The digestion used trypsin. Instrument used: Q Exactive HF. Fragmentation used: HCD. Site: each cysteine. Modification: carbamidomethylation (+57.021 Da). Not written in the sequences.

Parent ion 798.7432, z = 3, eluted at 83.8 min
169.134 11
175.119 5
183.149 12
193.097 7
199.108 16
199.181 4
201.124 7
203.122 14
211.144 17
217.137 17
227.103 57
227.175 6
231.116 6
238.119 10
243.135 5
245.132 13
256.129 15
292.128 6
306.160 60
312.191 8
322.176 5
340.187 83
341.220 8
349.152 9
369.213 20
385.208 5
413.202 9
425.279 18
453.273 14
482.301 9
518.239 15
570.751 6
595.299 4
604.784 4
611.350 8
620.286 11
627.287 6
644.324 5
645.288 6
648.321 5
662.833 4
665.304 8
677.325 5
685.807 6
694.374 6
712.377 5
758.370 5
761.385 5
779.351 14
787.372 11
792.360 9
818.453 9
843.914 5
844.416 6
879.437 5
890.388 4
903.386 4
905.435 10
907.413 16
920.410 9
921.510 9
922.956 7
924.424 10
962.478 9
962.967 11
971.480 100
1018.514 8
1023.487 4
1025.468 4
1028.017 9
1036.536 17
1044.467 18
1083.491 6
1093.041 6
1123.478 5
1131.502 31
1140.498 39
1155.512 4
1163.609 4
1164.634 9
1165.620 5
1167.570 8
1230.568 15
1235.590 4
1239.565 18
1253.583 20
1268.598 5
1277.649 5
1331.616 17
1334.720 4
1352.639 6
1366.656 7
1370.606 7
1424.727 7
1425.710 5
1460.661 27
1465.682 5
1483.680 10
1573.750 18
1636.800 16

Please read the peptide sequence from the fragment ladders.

Precursor at m/z 798.7432 and 3+, hence neutral mass 2393.208 Da.

y-ion series, C-terminus onward, starting at 19.018 (water plus a proton):
y1 175.119: +156.101 = R
y2 306.160: +131.041 = M
y4 518.239: +212.079 = possibly D + P
y5 665.304: +147.065 = F
y6 779.351: +114.047 = N
y7 907.413: +128.062 = Q
y8 1044.467: +137.054 = H
y9 1131.502: +87.035 = S
y10 1230.568: +99.066 = V
y11 1331.616: +101.048 = T
y12 1460.661: +129.045 = E
y13 1573.750: +113.089 = L/I
MH+ minus the last y ion: 820.47 = a gap that this step does not resolve

Here is the b series, read from the N-terminus and starting from a proton (1.007):
b2 211.144: +210.137 = possibly L/I + P
b3 340.187: +129.043 = E
b4 453.273: +113.086 = L/I

b 453.273 plus y 1573.750 differs from the neutral mass plus two protons by 368.20 = a gap that this step does not resolve

From these steps alone: [210.137 Da]EL[368.20 Da]LETVSHQNF[212.079 Da]MR. Any L could be I.

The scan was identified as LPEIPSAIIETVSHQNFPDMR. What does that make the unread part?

210.137 = LP (calculated 210.137)
368.20 = PSAI (calculated 368.206)
212.079 = PD (calculated 212.080)
The whole peptide comes to 2393.205 Da, against 2393.208 measured.

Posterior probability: 99%
Fragment ions:
175.119: y1
183.149: a2
199.108: PE-CO internal
199.181: II-CO internal
201.124: TV internal
211.144: b2
227.103: PE internal
227.175: II internal
238.119: PSA-H2O internal
243.135: EI internal
256.129: PSA internal
306.160: y2
312.191: a3
322.176: b3-H2O
340.187: b3
369.213: IPSA internal
425.279: a4
453.273: b4
482.301: PSAII internal
518.239: y4
665.304: y5
779.351: y6
787.372: y13++
843.914: y14++
844.416: y14++ isotope
879.437: y15++
890.388: y7-NH3
907.413: y7
922.956: y16++
962.478: y17-H2O++
962.967: y17-NH3++
971.480: y17++
1028.017: y18++
1044.467: y8
1131.502: y9
1230.568: y10
1331.616: y11
1460.661: y12
1573.750: y13